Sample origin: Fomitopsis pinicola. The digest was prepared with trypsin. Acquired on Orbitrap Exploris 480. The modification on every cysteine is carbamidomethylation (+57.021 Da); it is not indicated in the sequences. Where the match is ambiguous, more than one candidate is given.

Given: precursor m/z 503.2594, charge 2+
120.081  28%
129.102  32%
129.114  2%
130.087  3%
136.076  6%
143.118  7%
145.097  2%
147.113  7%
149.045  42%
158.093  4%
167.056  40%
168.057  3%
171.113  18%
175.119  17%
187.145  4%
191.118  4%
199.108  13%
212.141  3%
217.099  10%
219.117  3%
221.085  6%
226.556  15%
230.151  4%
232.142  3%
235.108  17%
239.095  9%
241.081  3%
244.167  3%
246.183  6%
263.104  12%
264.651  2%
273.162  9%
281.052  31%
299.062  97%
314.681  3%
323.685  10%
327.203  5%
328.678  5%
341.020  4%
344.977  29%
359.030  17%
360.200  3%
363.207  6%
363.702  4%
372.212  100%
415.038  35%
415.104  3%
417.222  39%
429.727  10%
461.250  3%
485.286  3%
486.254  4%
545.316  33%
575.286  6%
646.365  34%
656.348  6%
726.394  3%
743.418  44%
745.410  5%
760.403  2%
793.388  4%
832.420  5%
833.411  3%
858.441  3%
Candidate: FDPTKGQGR, 0.99
Modified residues: none | Chemical formula: C43H68N14O14 | Mass error: +0.3 ppm | Bond coverage: 8 of 8 | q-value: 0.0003 | Order not shown by the fragments: none
Labelled peaks:
120.081  28% <immonium F>
129.102  32% <?>
129.114  2% <immonium R>
130.087  3% <?>
136.076  6% <?>
143.118  7% <?>
145.097  2% <?>
147.113  7% <?>
149.045  42% <?>
158.093  4% <y1-NH3>
167.056  40% <?>
168.057  3% <?>
171.113  18% <int(PT-CO)>
175.119  17% <y1>
187.145  4% <?>
191.118  4% <?>
199.108  13% <int(PT)>
212.141  3% <int(TK-H2O)>
217.099  10% <?>
219.117  3% <?>
221.085  6% <?>
226.556  15% <?>
230.151  4% <int(TK)>
232.142  3% <y2>
235.108  17% <a2>
239.095  9% <?>
241.081  3% <?>
244.167  3% <?>
246.183  6% <?>
263.104  12% <b2>
264.651  2% <y5-NH3^2>
273.162  9% <y5^2>
281.052  31% <?>
299.062  97% <?>
314.681  3% <y6-H2O^2>
323.685  10% <y6^2>
327.203  5% <int(PTK)>
328.678  5% <?>
341.020  4% <?>
344.977  29% <?>
359.030  17% <?>
360.200  3% <y3>
363.207  6% <y7-H2O^2>
363.702  4% <y7-NH3^2>
372.212  100% <y7^2>
415.038  35% <?>
415.104  3% <?>
417.222  39% <y4>
429.727  10% <y8^2>
461.250  3% <?>
485.286  3% <?>
486.254  4% <?>
545.316  33% <y5>
575.286  6% <?>
646.365  34% <y6>
656.348  6% <?>
726.394  3% <y7-NH3>
743.418  44% <y7>
745.410  5% <?>
760.403  2% <?>
793.388  4% <?>
832.420  5% <?>
833.411  3% <?>
858.441  3% <y8>